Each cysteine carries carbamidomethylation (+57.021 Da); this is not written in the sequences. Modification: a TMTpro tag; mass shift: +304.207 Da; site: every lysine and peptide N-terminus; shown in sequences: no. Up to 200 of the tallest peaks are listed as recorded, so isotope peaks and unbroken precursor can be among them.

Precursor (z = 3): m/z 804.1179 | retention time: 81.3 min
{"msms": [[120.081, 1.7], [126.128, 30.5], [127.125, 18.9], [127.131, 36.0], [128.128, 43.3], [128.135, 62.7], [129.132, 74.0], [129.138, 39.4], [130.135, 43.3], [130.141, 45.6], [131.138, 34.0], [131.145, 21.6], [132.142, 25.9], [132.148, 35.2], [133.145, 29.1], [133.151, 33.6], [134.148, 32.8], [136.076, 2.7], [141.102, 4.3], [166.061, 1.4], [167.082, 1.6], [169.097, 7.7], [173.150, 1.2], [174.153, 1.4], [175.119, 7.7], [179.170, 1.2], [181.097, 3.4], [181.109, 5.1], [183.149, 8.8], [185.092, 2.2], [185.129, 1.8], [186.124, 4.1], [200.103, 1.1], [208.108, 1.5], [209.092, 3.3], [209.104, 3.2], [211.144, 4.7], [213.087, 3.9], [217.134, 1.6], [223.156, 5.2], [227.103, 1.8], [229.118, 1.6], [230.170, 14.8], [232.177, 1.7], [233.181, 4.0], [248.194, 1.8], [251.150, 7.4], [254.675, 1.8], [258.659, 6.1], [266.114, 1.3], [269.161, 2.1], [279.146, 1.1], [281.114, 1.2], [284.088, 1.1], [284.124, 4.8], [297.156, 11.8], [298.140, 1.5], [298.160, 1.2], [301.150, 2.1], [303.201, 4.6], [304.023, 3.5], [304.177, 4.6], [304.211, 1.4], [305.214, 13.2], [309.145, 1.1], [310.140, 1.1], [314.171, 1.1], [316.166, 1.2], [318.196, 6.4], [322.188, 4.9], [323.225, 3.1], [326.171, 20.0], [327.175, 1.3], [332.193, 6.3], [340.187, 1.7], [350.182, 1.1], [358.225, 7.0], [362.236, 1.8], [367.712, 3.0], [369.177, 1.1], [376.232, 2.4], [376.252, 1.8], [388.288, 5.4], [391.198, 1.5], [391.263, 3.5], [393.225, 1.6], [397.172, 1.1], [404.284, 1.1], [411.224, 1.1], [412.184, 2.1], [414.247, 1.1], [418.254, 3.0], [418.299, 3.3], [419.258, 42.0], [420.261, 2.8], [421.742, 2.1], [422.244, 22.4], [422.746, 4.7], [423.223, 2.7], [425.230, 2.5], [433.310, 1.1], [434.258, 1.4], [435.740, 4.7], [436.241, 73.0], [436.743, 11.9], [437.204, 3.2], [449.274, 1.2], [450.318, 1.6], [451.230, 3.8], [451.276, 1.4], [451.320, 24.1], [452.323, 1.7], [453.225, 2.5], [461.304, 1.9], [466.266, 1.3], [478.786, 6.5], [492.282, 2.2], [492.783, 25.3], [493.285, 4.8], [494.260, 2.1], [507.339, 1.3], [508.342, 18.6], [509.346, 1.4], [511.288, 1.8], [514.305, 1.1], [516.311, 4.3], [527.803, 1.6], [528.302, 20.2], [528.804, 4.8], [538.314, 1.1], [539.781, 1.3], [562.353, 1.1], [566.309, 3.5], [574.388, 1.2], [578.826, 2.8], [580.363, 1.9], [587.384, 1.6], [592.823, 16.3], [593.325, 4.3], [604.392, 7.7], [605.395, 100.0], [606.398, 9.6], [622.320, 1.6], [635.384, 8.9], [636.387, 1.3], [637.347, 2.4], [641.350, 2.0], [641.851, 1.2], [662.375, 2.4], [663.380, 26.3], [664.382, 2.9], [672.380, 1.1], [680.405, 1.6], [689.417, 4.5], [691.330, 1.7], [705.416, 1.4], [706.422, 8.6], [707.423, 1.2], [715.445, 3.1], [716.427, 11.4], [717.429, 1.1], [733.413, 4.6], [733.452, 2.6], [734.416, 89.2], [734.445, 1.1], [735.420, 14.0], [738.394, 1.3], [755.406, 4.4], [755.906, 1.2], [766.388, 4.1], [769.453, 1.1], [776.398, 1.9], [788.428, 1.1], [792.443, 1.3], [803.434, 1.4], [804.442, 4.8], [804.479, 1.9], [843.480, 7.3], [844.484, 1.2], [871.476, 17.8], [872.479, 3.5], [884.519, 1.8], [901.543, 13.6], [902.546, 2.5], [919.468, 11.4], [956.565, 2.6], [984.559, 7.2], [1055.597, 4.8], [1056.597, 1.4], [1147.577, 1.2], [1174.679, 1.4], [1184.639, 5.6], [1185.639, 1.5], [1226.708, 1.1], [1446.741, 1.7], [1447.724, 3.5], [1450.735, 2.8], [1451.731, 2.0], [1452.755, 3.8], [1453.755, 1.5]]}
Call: NPFAHLAEPLDPAQPGK (prob. 0.99)
Modified residues: only the fixed ones | Precursor error: +0.7 ppm | Intensity explained: 84% | Stretches of unproven order: L10-D11, P12-A13
Peak annotations: y1 = 451.320, y2 = 508.342, y2++ = 254.675, y3 = 605.395, y3++ = 303.201, y4 = 733.452, y6 = 901.543, y6++ = 451.276, y9 = 1226.708, b1 = 419.258, b2 = 516.311, b3 = 663.380, b4 = 734.416, b5 = 871.476, b5++ = 436.241, b6 = 984.559, b6++ = 492.783, b7 = 1055.597, b7++ = 528.302, b8 = 1184.639, b8++ = 592.823, b9++ = 641.350, b11++ = 755.406, y1-H2O = 433.310, y3-H2O = 587.384, y4-H2O = 715.445, y4-NH3 = 716.427, y6-NH3 = 884.519, a1 = 391.263, a3 = 635.384, a4 = 706.422, a5 = 843.480, a6 = 956.565, internal-PA-CO = 141.102, internal-PA = 169.097, internal-AH-CO = 181.109, internal-PL-CO = 183.149, internal-DP-CO = 185.092, internal-LA = 185.129, internal-AQ = 200.103, internal-EP-H2O = 209.092, internal-AH = 209.104, internal-PL = 211.144, internal-DP = 213.087, internal-HL-CO = 223.156, internal-EP = 227.103, internal-LD = 229.118, internal-HL = 251.150, internal-DPA = 284.124, internal-PAQ = 297.156, internal-AEP = 298.140, internal-LAE = 314.171, internal-PFA = 316.166, internal-AHL = 322.188, internal-PLD = 326.171, internal-EPL = 340.187, internal-AHLA = 393.225, internal-LAEP = 411.224, internal-DPAQ = 412.184, internal-PLDP = 423.223, internal-HLAE = 451.230, internal-PFAH = 453.225, internal-PLDPA = 494.260, internal-PFAHL = 566.309, internal-PLDPAQ = 622.320, internal-PFAHLA = 637.347, Imm-F = 120.081, intact tag = 305.214, reporter ion = 126.128, reporter ion = 127.125, reporter ion = 127.131, reporter ion = 128.128, reporter ion = 128.135, reporter ion = 129.132, reporter ion = 129.138, reporter ion = 130.135, reporter ion = 130.141, reporter ion = 131.138, reporter ion = 131.145, reporter ion = 132.142, reporter ion = 132.148, reporter ion = 133.145, reporter ion = 133.151, reporter ion = 134.148, internal-PAQ isotope = 298.160, internal-PLD isotope = 327.175, b1 isotope = 420.261, b5++ isotope = 436.743, y1 isotope = 452.323, b6++ isotope = 493.285, y2 isotope = 509.346, b7++ isotope = 528.804, b8++ isotope = 593.325, y3 isotope = 606.398, a3 isotope = 636.387, b9++ isotope = 641.851, b3 isotope = 664.382, a4 isotope = 707.423, y4-NH3 isotope = 717.429, b4 isotope = 735.420, b11++ isotope = 755.906, a5 isotope = 844.484, b5 isotope = 872.479, y6 isotope = 902.546, b7 isotope = 1056.597, b8 isotope = 1185.639

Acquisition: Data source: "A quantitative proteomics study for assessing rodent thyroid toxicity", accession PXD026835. Sampled organism(s): Rattus norvegicus. Conditions of this sample: strain: Wistar (RjHan:WI), male; material: liver; fraction: 1. The protease used was trypsin. Instrument = Q Exactive HF; fragmentation = HCD.